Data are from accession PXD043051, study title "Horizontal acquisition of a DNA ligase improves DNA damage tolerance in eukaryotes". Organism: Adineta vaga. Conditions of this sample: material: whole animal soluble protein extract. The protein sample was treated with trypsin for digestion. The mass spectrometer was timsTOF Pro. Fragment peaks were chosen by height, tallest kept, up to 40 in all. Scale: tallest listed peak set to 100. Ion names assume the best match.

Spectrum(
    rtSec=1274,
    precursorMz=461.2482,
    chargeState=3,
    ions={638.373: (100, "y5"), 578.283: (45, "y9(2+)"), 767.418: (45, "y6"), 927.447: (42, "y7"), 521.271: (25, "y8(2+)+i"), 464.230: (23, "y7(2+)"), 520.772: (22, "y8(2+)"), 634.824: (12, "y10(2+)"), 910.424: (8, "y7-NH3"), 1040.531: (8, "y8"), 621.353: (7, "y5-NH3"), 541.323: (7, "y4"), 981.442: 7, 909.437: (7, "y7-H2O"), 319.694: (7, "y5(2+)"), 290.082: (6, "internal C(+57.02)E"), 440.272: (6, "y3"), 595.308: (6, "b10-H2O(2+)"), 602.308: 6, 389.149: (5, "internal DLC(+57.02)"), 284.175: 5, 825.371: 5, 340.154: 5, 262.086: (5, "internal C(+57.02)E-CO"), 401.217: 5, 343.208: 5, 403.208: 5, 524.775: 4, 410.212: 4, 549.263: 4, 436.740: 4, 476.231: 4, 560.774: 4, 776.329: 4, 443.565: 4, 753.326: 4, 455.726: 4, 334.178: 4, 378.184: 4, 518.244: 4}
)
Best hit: LIDLC(+57.02)EPTHKR (99%)
Mods: carbamidomethylation on C5 | Elemental formula: C59H100N18O18S | Theoretical neutral mass: 1380.7184 Da | Intensity explained: 80% | Cleavages seen: 8 of 10 | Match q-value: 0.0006 | Residues the ladder does not order: H9-R11